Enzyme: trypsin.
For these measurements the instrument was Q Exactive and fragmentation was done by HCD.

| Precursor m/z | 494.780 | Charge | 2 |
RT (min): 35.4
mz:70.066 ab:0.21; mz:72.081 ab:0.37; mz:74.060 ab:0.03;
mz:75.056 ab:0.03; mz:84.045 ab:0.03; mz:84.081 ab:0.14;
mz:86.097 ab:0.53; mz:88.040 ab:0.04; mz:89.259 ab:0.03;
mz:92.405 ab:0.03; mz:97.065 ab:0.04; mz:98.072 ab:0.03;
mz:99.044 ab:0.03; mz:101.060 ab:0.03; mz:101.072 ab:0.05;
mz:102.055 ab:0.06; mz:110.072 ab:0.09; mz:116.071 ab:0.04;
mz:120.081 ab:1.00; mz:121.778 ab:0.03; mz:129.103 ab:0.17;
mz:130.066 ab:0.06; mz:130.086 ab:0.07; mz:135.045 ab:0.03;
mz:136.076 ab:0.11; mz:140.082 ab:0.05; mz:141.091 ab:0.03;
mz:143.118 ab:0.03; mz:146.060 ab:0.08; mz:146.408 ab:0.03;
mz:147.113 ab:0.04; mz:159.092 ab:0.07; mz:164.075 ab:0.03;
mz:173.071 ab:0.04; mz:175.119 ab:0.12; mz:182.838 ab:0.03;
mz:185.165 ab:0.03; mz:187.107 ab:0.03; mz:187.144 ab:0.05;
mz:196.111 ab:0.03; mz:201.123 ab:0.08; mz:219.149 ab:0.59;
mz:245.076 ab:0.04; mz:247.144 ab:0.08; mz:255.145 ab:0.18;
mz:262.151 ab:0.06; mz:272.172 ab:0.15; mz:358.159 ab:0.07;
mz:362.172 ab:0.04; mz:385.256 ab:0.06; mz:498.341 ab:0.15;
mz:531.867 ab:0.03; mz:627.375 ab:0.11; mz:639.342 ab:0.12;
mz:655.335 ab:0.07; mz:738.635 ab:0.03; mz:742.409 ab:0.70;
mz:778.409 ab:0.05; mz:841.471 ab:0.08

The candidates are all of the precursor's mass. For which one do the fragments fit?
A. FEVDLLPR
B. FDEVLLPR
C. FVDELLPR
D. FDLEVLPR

Choice C (FVDELLPR).

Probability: 0.99
Fragment annotation: 70.07 is imm(P), 72.08 is imm(V), 84.05 is imm(E-H2O), 86.10 is imm(L/I), 88.04 is imm(D), 102.06 is imm(E), 120.08 is imm(F), 175.12 is y1, 219.15 is a2, 245.08 is int. DE, 247.14 is b2, 255.15 is y2-NH3, 272.17 is y2, 358.16 is int. DEL, 362.17 is b3, 385.26 is y3, 498.34 is y4, 627.38 is y5, 742.41 is y6, 841.47 is y7